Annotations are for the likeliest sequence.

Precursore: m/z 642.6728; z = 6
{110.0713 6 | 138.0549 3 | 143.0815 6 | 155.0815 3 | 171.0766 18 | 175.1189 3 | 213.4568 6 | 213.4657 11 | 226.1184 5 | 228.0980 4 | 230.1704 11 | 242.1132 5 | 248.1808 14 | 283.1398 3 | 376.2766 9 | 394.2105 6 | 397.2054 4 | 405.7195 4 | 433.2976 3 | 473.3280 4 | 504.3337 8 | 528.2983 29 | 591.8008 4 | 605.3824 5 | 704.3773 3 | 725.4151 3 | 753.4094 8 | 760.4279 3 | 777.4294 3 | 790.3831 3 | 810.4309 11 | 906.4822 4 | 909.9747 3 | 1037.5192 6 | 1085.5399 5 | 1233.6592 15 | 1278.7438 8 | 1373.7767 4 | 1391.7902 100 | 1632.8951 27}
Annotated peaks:
376.2766: y1
504.3337: y3
605.3824: y4
777.4294: y6
1278.7438: y9
1391.7902: y10
760.4279: y12++
1632.8951: y13
528.2983: b4
753.4094: b6
810.4309: b7
1037.5192: b10
1373.7767: y10-H2O
725.4151: a6
143.0815: int(GP[+15.9949]-CO)
155.0815: int(GP)
171.0766: int(GP[+15.9949])
226.1184: int(PQ)
228.0980: int(GP[+15.9949]G)
242.1132: int(PSG)
283.1398: int(GPQ)
230.1704: tag ion
Top candidate: [+229.1629]-GPSGPQGP[+15.9949]GGP[+15.9949]P[+15.9949]GPK[+229.1629]GNSGEP[+15.9949]GAP[+15.9949]GSK[+229.1629]GDTGAK[+229.1629]
Estimated probability: 20%
Alternatives: [+229.1629]-GPSGPQGP[+15.9949]GGPP[+15.9949]GP[+15.9949]K[+229.1629]GNSGEP[+15.9949]GAP[+15.9949]GSK[+229.1629]GDTGAK[+229.1629] (confidence 20%)
Observed mass: 3849.993 Da

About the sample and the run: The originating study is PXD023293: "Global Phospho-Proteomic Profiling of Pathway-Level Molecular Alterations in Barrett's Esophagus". The biological source of the sample is Homo sapiens. Experimental condition: material: esophageal biopsy; multiplexed: Barrett's esophagus, paired adjacent normal and non-Barrett's control biopsies. The proteins were cleaved with trypsin. The mass spectrometer was Q Exactive HF-X. Fragments with a clear isotope pattern were recalculated as singly charged ions.